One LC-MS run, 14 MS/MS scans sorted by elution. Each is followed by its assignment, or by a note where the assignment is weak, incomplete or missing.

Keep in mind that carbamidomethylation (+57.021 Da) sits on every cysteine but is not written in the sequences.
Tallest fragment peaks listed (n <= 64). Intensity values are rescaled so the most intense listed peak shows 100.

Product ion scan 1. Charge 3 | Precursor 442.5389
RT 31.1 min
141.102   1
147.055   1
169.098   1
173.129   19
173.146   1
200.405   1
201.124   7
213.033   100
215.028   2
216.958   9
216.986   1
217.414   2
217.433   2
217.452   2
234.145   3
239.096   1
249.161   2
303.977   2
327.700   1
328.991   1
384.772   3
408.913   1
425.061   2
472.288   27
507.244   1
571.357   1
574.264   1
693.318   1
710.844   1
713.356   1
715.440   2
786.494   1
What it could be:
1. IYAM[+15.9949]HWGTDSK with an M+1 precursor (prob. 0.65)
Fragment assignments: y2 = 234.145; a2 = 249.161; y5 = 507.244; y6 = 693.318

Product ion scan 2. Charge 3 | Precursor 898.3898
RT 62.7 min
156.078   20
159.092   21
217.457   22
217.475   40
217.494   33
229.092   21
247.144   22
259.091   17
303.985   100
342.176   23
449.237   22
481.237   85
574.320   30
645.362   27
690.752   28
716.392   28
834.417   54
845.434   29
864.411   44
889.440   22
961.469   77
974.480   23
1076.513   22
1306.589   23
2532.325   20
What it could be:
1. NNLQEENTWSDEEEEEAAEQVAK with an M+1 precursor (prob. 0.90)
Fragment assignments: immonium W = 159.092; b2 = 229.092; b3 = 342.176; y5 = 574.320; y6 = 645.362; y7 = 716.392; y8 = 845.434; y9 = 974.480

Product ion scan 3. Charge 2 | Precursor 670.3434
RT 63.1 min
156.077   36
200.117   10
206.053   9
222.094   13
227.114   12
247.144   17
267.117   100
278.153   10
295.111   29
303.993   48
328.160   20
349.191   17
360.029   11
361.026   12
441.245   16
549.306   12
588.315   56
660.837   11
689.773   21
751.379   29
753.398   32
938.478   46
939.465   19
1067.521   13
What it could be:
1. LGTEGQGFSIAMK with an M+1 precursor (prob. 0.99)
Fragment assignments: y2 = 278.153; y3 = 349.191; y5 = 549.306; precursor-H2O++ = 660.837; y7 = 753.398; y9 = 938.478; y10 = 1067.521

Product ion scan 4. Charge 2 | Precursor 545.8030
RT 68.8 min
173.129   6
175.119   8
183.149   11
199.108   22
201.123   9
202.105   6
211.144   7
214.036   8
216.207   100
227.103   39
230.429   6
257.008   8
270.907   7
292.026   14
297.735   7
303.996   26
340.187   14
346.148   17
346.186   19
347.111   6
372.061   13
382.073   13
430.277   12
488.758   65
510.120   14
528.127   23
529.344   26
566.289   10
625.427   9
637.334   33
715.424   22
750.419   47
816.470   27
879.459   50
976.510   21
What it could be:
1. IPELAEYVR with an M+1 precursor (prob. 0.99)
Fragment assignments: y1 = 175.119; a2 = 183.149; b2 = 211.144; b3 = 340.187; y8++ = 488.758; y4 = 566.289; y5 = 637.334; y6 = 750.419; y7 = 879.459; y8 = 976.510

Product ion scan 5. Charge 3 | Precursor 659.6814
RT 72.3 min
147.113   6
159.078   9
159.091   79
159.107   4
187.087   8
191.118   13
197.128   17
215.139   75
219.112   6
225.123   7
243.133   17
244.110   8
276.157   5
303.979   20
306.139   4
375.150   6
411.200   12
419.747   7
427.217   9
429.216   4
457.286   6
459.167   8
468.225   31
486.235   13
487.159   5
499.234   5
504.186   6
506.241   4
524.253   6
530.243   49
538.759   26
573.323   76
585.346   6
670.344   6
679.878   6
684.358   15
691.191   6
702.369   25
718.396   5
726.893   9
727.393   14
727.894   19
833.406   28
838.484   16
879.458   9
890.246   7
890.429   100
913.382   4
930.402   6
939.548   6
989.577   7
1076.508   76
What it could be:
1. AFTGFIVDADTPGVQPGRK with an M+1 precursor (prob. 0.90)
Fragment assignments: y1 = 147.113; a2 = 191.118; b2 = 219.112; y8++ = 419.747; y4 = 457.286; b5-H2O = 506.241; b5 = 524.253; y5 = 585.346; y13++ = 670.344; b7-H2O = 718.396; y14++ = 726.893; y14++ isotope = 727.393; y14++ 2nd isotope = 727.894; b8-H2O = 833.406; y8 = 838.484; y17++ = 879.458

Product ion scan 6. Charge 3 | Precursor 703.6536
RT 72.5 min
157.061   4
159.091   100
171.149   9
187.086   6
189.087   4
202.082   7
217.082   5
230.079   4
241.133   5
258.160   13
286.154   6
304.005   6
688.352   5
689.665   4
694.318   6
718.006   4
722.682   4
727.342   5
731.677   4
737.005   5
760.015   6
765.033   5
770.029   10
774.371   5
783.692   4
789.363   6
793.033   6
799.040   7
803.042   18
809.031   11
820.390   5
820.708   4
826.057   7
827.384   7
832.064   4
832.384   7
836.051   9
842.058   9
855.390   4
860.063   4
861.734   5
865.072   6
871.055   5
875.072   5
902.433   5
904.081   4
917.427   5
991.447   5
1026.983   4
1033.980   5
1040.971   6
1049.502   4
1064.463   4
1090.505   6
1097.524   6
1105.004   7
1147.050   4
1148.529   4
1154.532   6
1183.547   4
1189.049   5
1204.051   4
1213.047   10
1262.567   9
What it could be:
1. NDSEASLIDVM[+15.9949]NDGVEDLR with an M+1 precursor (prob. 0.45)
Fragment assignments: a2 = 202.082; b2 = 230.079; y6 = 688.352; y8 = 917.427; y9 = 1064.463

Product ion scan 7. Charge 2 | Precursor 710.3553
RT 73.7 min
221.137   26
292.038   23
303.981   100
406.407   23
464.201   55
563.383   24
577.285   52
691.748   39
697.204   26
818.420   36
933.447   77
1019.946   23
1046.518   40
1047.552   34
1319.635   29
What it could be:
1. VGDTLDQILSDDK with an M+1 precursor (prob. 0.99)
Fragment assignments: y4 = 464.201; y5 = 577.285; y7 = 818.420; y8 = 933.447; y9 = 1046.518; y12 = 1319.635

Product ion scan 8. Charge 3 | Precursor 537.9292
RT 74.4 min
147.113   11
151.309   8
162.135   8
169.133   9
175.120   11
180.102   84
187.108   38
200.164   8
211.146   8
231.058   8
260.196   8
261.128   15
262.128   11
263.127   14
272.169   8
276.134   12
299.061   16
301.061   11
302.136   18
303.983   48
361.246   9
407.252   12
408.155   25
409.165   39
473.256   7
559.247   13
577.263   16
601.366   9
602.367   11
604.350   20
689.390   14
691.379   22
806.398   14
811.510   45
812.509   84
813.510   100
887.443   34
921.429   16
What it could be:
1. FQTEALDDSGWTIK with an M+1 precursor (prob. 0.99)
Fragment assignments: y1 = 147.113; y2 = 260.196; b2 = 276.134; y3 = 361.246; b5-H2O = 559.247; b5 = 577.263; y5 = 604.350; y6 = 691.379; y7 = 806.398; y8 = 921.429

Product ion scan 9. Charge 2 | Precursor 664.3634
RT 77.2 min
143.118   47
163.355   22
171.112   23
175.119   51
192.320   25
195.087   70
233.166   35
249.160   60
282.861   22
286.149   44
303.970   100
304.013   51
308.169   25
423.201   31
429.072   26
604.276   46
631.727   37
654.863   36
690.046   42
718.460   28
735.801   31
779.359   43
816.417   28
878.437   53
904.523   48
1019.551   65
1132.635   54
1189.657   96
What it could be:
1. HGIDGEGIILFR with an M+1 precursor (prob. 0.99)
Fragment assignments: int(GI-CO) = 143.118; int(GI) = 171.112; y1 = 175.119; b2 = 195.087; b3 = 308.169; b4 = 423.201; y6 = 718.460; y8 = 904.523; y9 = 1019.551; y10 = 1132.635; y11 = 1189.657

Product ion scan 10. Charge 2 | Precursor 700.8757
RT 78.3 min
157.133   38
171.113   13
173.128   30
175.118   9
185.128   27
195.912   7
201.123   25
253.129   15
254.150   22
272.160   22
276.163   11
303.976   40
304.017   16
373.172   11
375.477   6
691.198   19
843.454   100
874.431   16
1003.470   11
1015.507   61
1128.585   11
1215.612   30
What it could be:
1. AISIGDPLLDETR with an M+1 precursor (prob. 0.99)
Fragment assignments: a2 = 157.133; int(IG) = 171.113; int(IS-CO) = 173.128; y1 = 175.118; b2 = 185.128; int(IS) = 201.123; b3-H2O = 254.150; b3 = 272.160; y2 = 276.163; int(SIGD) = 373.172; y7 = 843.454; y9 = 1015.507; y10 = 1128.585; y11 = 1215.612

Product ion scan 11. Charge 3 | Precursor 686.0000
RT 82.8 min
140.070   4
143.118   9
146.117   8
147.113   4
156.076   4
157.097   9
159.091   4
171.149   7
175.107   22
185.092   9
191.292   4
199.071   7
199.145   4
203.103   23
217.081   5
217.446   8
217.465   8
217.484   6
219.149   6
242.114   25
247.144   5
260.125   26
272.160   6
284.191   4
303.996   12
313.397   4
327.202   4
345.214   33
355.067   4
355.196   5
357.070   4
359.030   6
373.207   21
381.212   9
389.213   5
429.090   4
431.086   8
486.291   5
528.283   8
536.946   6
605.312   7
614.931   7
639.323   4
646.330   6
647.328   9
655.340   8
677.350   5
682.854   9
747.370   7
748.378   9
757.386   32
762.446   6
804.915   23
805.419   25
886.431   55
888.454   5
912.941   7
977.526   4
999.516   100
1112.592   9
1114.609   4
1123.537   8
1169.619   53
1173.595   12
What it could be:
1. ETSEPFSYHNTFLLVDR with an M+1 precursor (prob. 0.70)
Fragment assignments: a2 = 203.103; y3 = 389.213; y11++ = 682.854; y12-H2O++ = 747.370; y6 = 762.446; y13++ = 804.915; y13++ isotope = 805.419; y15++ = 912.941; y8 = 977.526; y9 = 1114.609

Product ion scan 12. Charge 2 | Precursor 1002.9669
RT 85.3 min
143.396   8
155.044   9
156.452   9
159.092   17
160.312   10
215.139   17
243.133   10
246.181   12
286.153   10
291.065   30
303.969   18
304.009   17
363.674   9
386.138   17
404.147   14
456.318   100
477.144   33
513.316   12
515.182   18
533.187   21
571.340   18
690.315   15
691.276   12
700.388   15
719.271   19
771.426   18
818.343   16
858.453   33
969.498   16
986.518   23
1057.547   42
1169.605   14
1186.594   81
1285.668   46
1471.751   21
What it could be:
1. EICEWVEAQSAEDPLVK with an M+2 precursor (prob. 0.90)
Fragment assignments: immonium W = 159.092; a2 = 215.139; b2 = 243.133; y2 = 246.181; int(WV) = 286.153; y4 = 456.318; y5 = 571.340; y6 = 700.388; y7 = 771.426; y8 = 858.453; y9-NH3 = 969.498; y9 = 986.518; y10 = 1057.547; y11 = 1186.594; y12 = 1285.668; y13 = 1471.751

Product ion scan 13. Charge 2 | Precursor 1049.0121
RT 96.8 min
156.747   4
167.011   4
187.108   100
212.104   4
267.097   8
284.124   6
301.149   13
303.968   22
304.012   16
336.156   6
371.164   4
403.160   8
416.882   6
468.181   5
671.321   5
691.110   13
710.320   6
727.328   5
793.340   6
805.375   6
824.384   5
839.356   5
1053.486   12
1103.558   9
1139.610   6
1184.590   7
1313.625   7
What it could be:
1. ATYATSDFTLLELNNAANPA (prob. 0.90)
Fragment assignments: y2 = 187.108; int(NP) = 212.104; y3-NH3 = 284.124; y3 = 301.149; b3 = 336.156; y7 = 671.321; b8-H2O = 839.356; b10-H2O = 1053.486; y11 = 1139.610; b11 = 1184.590; b12 = 1313.625

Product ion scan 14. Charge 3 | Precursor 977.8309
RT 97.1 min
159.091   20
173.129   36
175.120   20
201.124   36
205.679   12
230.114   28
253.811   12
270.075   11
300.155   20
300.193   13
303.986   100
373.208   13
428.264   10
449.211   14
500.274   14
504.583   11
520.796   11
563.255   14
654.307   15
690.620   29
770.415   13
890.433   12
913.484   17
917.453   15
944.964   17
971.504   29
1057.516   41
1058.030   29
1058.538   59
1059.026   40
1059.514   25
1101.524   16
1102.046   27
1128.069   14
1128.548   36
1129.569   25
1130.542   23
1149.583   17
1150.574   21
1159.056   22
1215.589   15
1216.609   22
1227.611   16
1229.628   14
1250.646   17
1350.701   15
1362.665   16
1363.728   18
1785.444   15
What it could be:
1. SLVEALDSPALGSDSFIVAGYTNPAAAHR with an M+2 precursor (prob. 0.90)
Fragment assignments: a2 = 173.129; y1 = 175.120; b2 = 201.124; int(VEA) = 300.155; b3 = 300.193; b5 = 500.274; y18++ = 917.453; precursor-NH3+++ = 971.504; y10 = 1057.516; y21++ = 1058.030; y21++ isotope = 1058.538; y11 = 1128.548; y23++ = 1159.056; y24++ = 1215.589; y12 = 1227.611

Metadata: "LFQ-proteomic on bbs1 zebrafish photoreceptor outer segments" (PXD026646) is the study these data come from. The sample was prepared from Danio rerio. Study of the role of Bbs1/BBSome in zebrafish photoreceptor outer segment protein composition. Outer segments were mechanically isolated and sucrose-gradient enriched from adult (5 month) zygotic bbs1 mutants and wild-type sibling controls (4 pooled samples each) and analysed by label-free quantitative proteomics. Conditions of this sample: material: photoreceptor outer segments (retina); genotype: wild type sibling; time: adult, 5 months; extract: sucrose gradient enriched outer segments. Digested with trypsin. MS instrument: Q Exactive HF | fragmentation: HCD.